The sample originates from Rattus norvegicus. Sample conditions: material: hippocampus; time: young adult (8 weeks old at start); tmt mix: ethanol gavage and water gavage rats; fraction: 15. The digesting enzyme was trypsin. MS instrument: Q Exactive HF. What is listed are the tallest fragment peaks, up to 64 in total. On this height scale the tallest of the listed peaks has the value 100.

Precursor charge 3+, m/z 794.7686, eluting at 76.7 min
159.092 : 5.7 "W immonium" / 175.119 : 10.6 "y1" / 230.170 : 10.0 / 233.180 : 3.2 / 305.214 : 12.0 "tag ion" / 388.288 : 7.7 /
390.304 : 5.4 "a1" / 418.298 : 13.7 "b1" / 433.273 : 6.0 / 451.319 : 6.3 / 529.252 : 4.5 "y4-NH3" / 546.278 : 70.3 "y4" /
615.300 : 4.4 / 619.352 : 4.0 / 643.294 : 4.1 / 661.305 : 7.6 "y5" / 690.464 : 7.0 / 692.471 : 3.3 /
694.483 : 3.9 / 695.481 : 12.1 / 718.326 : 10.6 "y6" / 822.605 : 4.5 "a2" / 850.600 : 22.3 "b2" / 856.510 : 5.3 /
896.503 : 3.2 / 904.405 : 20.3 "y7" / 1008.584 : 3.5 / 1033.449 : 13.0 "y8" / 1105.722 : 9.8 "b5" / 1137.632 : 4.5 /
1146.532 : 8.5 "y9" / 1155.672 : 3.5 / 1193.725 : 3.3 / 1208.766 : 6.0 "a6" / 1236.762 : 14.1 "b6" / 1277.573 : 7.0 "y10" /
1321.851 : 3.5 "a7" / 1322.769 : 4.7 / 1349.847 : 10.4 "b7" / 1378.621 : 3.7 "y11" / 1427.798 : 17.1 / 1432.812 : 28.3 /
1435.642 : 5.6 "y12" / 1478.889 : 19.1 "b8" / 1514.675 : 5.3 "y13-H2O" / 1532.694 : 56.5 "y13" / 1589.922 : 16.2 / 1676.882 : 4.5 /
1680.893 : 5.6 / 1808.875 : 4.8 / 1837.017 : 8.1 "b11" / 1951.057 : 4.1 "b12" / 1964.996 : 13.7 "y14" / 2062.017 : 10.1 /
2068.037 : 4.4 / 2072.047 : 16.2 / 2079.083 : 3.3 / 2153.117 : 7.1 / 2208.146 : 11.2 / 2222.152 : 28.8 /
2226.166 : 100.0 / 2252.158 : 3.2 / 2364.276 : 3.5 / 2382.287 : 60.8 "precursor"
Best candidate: [+304.2071]-LK[+304.2071]PGTMIEWGN[+0.9840]NWAR (0.99)
Elemental formula: C96[13C]14H170N24[15N]4O28S; Precursor mass error: +1.2 ppm; Bond coverage: 13 of 14; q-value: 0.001; From protein: Nipsnap homolog 1 (Nipsnap1, A0A8I6ALY8); Neutral mass: 2381.284 Da; Order taken from the database: W13-A14